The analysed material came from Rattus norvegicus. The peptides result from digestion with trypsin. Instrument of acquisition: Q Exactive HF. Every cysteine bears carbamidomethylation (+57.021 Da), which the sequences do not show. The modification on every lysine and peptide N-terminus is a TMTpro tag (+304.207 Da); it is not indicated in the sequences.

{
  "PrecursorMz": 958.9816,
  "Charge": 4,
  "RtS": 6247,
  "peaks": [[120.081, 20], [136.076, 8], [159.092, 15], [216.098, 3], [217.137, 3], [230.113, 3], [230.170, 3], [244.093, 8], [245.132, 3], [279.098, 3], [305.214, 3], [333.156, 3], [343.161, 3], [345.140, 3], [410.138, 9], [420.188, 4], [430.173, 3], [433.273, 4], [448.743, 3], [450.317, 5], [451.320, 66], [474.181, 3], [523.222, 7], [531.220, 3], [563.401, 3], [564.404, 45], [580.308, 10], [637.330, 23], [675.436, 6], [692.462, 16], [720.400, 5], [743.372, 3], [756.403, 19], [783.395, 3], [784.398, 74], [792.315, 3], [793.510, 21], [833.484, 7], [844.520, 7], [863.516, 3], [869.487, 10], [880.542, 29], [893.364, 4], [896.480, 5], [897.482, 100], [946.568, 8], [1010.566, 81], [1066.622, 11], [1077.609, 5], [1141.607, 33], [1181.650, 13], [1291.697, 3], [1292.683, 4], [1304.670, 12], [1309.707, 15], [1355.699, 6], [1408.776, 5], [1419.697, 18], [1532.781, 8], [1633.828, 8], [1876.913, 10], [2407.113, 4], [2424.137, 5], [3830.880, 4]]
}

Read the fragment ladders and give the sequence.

The precursor appears at m/z 958.9816 with charge 4+; its neutral mass is 3831.897 Da.

y ions, from the C-terminus, starting at water plus a proton (19.018):
y1 451.320: +432.302 = K(+304.21)
y2 564.404: +113.084 = L/I
y3 692.462: +128.058 = Q
y4 793.510: +101.048 = T
y5 880.542: +87.032 = S
y6 1066.622: +186.080 = W
y7 1181.650: +115.028 = D
y8 1309.707: +128.057 = Q
y9 1408.776: +99.069 = V
The gap from the last y ion to the whole peptide (MH+) is 2424.13, which corresponds to residues left unassigned

b series, reading in from the N-terminus, initial value a proton (1.007):
b 433.273: +432.266 = a gap, perhaps Q, or A + G, after taking off the terminal +304.21
b 580.308: +147.035 = M(+15.99)
b 637.330: +57.022 = G
b 784.398: +147.068 = F
b 897.482: +113.084 = L/I
b 1010.566: +113.084 = L/I
b 1141.607: +131.041 = M
b 1304.670: +163.063 = Y
b 1419.697: +115.027 = D
b 1532.781: +113.084 = L/I
b 1633.828: +101.047 = T
b 1876.913: +243.085 = a gap, perhaps D + Q, or E + N, or G + W

The complement of y 1408.776 lies 548.22 from b 1876.913: residues left unassigned

Sequence with mass gaps: [432.266]M(+15.99)GFLLMYDLT[243.085][548.22]VQDWSTQLK. Leu and Ile weigh the same, so both are written L.

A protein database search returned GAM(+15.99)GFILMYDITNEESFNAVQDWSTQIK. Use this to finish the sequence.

432.266: (+304.21)-GA, 432.266 by calculation
243.085: NE, 243.086 by calculation
548.22: ESFNA, 548.223 by calculation
The whole peptide comes to 3831.898 Da, against 3831.897 measured.

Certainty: 99%
Annotated peaks:
897.482	b6
1010.566	b7
784.398	b5
451.320	y1
564.404	y2
1141.607	b8
880.542	y5
637.330	b4
793.510	y4
120.081	Imm-F
756.403	a5
1419.697	b10
692.462	y3
1309.707	y8
159.092	Imm-W
1181.650	y7
1304.670	b9
1066.622	y6
869.487	a6
1876.913	b14
580.308	b3
410.138	internal MYD
1532.781	b11
946.568	b7-64
136.076	Imm-Y
244.093	internal NE
1633.828	b12
833.484	b6-64
523.222	internal LMYD
675.436	y3-17
1355.699	b10-64
1408.776	y9
1077.609	b8-64
720.400	b5-64
1292.683	y8-17
420.188	internal SFNA
2407.113	b19-18
433.273	b2
345.140	internal TNE
217.137	internal LM-28
216.098	internal TN
305.214	whole tag
1291.697	y8-18
343.161	internal VQD
230.113	internal TQ
245.132	internal LM
863.516	y5-17
474.181	internal TNEE
333.156	internal FNA
279.098	internal YD
430.173	internal QDW